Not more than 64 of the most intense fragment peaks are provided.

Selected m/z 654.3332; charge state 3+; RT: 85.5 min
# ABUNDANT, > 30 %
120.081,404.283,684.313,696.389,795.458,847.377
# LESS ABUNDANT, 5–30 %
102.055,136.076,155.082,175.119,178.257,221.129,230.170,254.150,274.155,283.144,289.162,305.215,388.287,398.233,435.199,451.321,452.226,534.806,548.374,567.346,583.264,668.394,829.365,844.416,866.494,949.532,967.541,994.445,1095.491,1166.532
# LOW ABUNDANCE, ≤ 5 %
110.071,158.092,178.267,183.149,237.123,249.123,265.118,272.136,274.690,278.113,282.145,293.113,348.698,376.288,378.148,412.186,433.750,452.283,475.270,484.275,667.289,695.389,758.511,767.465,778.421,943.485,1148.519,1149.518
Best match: [+304.2071]-VYEVATFYTMYNR (99%)
PTMs: a TMTpro tag on the N-terminus; Molecular formula: C85[13C]7H134N18[15N]2O25S; Explained intensity: 82%; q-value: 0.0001; Protein: NADH dehydrogenase [ubiquinone] flavoprotein 2, mitochondrial (Ndufv2, Q9D6J6); Protein positions: 111-123; Stretches of unproven order: none
Ion assignments: 102.06 immonium E, 120.08 immonium F, 136.08 immonium Y, 158.09 y1-NH3, 175.12 y1, 221.13 internal TF-CO, 237.12 internal YT-CO, 249.12 internal TF, 265.12 internal YT, 272.14 y2-NH3, 278.11 internal YN, 289.16 y2, 293.11 internal YE, 305.22 whole tag, 376.29 a1, 404.28 b1, 412.19 internal TFY, 435.20 y3-NH3, 452.23 y3, 567.35 b2, 583.26 y4, 667.29 y5-NH3, 668.39 a3, 684.31 y5, 696.39 b3, 767.47 a4, 795.46 b4, 829.37 y6-H2O, 847.38 y6, 866.49 b5, 949.53 b6-H2O, 967.54 b6, 994.45 y7, 1095.49 y8, 1148.52 y9-H2O, 1149.52 y9-H2O 13C, 1166.53 y9

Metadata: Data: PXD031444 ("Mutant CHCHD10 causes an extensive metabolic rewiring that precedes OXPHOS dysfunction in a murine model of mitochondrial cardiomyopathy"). Source species: Mus musculus. Sample conditions: material: heart. Protease used: trypsin. The measurements used Orbitrap Fusion Lumos as the mass spectrometer and HCD for fragmentation.